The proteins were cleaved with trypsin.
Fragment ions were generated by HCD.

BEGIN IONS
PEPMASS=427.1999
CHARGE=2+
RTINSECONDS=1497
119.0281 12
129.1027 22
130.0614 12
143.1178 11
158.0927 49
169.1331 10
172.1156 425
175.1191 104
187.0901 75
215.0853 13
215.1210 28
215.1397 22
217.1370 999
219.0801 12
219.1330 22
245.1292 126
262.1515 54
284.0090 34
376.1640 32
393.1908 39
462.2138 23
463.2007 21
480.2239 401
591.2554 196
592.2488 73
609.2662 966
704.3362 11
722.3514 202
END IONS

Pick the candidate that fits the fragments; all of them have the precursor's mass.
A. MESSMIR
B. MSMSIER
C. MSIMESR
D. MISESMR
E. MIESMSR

E

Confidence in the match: high, 99%
Fragment annotation:
* 158.0927 = y1-NH3
* 175.1191 = y1
* 217.1370 = a2
* 219.0801 = int SM
* 245.1292 = b2
* 262.1515 = y2
* 376.1640 = y3-NH3
* 393.1908 = y3
* 462.2138 = y4-H2O
* 463.2007 = y4-NH3
* 480.2239 = y4
* 591.2554 = y5-H2O
* 592.2488 = b5
* 609.2662 = y5
* 704.3362 = y6-H2O
* 722.3514 = y6